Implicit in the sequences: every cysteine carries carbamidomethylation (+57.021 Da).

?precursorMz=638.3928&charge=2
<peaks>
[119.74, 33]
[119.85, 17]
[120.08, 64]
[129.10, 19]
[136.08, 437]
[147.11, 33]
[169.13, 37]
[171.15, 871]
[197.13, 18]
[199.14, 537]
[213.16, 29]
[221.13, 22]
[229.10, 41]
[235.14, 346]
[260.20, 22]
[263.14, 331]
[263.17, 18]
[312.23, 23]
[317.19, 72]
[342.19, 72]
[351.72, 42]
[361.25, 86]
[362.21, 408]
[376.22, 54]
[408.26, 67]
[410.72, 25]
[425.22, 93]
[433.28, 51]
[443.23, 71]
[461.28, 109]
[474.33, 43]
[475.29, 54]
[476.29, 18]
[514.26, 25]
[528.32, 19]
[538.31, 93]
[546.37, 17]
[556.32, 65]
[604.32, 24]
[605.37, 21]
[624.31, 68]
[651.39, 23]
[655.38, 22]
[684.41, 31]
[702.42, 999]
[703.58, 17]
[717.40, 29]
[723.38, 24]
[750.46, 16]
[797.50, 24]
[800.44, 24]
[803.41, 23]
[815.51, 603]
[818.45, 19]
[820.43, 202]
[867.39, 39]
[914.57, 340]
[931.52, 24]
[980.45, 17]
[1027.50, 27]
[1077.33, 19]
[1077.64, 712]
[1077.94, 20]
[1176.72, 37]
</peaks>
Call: VVYVLPMLTIK
Match probability: 99%
Modified residues: none
Formula: C62H106N12O14S
Monoisotopic mass: 1274.7672 Da
Matched intensity: 84%
Bonds covered: 9 of 10
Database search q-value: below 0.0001
Protein match: Leucine--tRNA ligase, cytoplasmic (Lars1, Q8BMJ2)
Position in protein: 373-383
Organism: Mus musculus
Neutral mass: 1274.771 Da
Stretches of unproven order: none
Labelled peaks:
<peaks>
[119.74, 33] = ?
[119.85, 17] = ?
[120.08, 64] = ?
[129.10, 19] = y_1-H2O
[136.08, 437] = Imm-Y
[147.11, 33] = y_1
[169.13, 37] = ?
[171.15, 871] = a_2
[197.13, 18] = ?
[199.14, 537] = b_2
[213.16, 29] = int VL
[221.13, 22] = ?
[229.10, 41] = int PM
[235.14, 346] = int VY-CO
[260.20, 22] = y_2
[263.14, 331] = int VY
[263.17, 18] = ?
[312.23, 23] = ?
[317.19, 72] = ?
[342.19, 72] = int LPM
[351.72, 42] = y_6(2+)
[361.25, 86] = y_3
[362.21, 408] = b_3
[376.22, 54] = int YVL
[408.26, 67] = y_7(2+)
[410.72, 25] = ?
[425.22, 93] = ?
[433.28, 51] = a_4
[443.23, 71] = int PMLT
[461.28, 109] = b_4
[474.33, 43] = y_4
[475.29, 54] = int VYVL
[476.29, 18] = ?
[514.26, 25] = ?
[528.32, 19] = ?
[538.31, 93] = ?
[546.37, 17] = ?
[556.32, 65] = int PMLTI
[604.32, 24] = ?
[605.37, 21] = y_5
[624.31, 68] = ?
[651.39, 23] = ?
[655.38, 22] = ?
[684.41, 31] = y_6-H2O
[702.42, 999] = y_6
[703.58, 17] = ?
[717.40, 29] = ?
[723.38, 24] = ?
[750.46, 16] = ?
[797.50, 24] = y_7-H2O
[800.44, 24] = ?
[803.41, 23] = ?
[815.51, 603] = y_7
[818.45, 19] = ?
[820.43, 202] = ?
[867.39, 39] = ?
[914.57, 340] = y_8
[931.52, 24] = ?
[980.45, 17] = ?
[1027.50, 27] = ?
[1077.33, 19] = ?
[1077.64, 712] = y_9
[1077.94, 20] = ?
[1176.72, 37] = ?
</peaks>
Likely also present: LAMQEFM[Oxidation]ILPVGASSFR, 3+, precursor 638.33. Ions: 624.31 y_6 | 723.38 y_7 | 820.43 y_8 | 980.45 b_8

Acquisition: The material is from Mus musculus. Digest: trypsin. MS/MS on Orbitrap Exploris 480, fragmentation by HCD.